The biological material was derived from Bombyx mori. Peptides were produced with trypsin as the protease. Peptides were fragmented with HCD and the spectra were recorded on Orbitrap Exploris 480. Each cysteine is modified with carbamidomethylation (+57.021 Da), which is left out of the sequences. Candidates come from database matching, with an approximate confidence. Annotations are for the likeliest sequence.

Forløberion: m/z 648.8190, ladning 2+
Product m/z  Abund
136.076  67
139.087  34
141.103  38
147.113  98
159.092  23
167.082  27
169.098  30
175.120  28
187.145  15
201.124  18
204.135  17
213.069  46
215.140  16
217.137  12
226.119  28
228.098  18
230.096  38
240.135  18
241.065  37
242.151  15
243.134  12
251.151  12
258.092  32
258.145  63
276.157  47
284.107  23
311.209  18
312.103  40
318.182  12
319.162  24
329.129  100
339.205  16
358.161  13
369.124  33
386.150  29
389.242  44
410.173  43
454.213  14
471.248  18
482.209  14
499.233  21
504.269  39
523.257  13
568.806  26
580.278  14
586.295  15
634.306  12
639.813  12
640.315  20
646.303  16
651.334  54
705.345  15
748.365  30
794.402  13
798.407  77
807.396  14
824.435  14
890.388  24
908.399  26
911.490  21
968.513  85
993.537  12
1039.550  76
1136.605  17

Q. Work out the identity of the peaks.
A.
147.113: y1
276.157: y2
389.242: y3
504.269: y4
651.334: y5
798.407: y6
911.490: y7
968.513: y8
1039.550: y9
1136.605: y10
568.806: y10^2
258.092: b2
329.129: b3
386.150: b4
499.233: b5
646.303: b6
908.399: b8
258.145: y2-H2O
634.306: y5-NH3
890.388: b8-H2O
230.096: a2
639.813: precursor-H2O^2
141.103: PA-CO internal
169.098: PA internal
215.140: IE-CO internal
226.119: PAG internal
242.151: AGL internal
243.134: IE internal
318.182: GLF internal
339.205: PAGL internal
358.161: DIE internal
410.173: FFD internal
523.257: LFFD internal

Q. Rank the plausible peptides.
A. CPAGLFFDIEK
Certainty: 99%
Runners-up: nothing close

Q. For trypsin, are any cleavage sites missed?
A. No missed cleavages.

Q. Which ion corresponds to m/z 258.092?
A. The peak at m/z 258.092 comes from b2, that is, the first 2 residues (CP), charge 1+.

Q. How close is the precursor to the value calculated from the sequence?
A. A theoretical m/z of 648.8183 puts the error at +1.1 ppm.

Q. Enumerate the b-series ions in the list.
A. b2, b3, b4, b5, b6 and b8.